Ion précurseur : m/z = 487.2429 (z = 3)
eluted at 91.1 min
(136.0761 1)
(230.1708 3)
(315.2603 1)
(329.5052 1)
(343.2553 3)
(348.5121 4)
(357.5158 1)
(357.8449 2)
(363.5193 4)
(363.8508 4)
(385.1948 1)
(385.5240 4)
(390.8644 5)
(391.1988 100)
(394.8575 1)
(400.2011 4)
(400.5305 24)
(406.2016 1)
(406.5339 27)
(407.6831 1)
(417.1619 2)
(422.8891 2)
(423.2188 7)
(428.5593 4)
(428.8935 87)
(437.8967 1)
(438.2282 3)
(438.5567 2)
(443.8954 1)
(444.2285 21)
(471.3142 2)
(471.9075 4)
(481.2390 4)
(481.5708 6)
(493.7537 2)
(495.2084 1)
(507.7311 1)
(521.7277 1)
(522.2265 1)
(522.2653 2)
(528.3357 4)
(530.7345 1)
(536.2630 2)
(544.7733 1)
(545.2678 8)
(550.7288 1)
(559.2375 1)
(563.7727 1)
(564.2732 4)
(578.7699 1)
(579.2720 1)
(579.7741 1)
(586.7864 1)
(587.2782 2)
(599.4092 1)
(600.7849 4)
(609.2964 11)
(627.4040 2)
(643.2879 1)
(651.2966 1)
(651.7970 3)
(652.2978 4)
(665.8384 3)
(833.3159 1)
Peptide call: (tmt)-IQGVWYGQLE plus a calcium ion in place of two protons (+37.947 Da), site not determined
Certainty: less likely
Alternatives: (tmt)-IQGVWYGQIE + a calcium ion in place of two protons (+37.947 Da) (site open) [less likely]
Observed mass: 1458.707 Da
Peak annotations for the first candidate: 833.3159 -> y6+, 343.2553 -> b1+, 471.3142 -> b2+, 528.3357 -> b3+, 627.4040 -> b4+, 315.2603 -> a1+, 599.4092 -> a4+, 481.2390 -> precursor-H2O+++, 481.5708 -> precursor-NH3+++, 136.0761 -> imm. Y, 230.1708 -> tag ion

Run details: This one is from Arabidopsis thaliana. Protein cleavage by trypsin. Tandem mass spectra were obtained on Orbitrap Fusion Lumos by means of HCD fragmentation.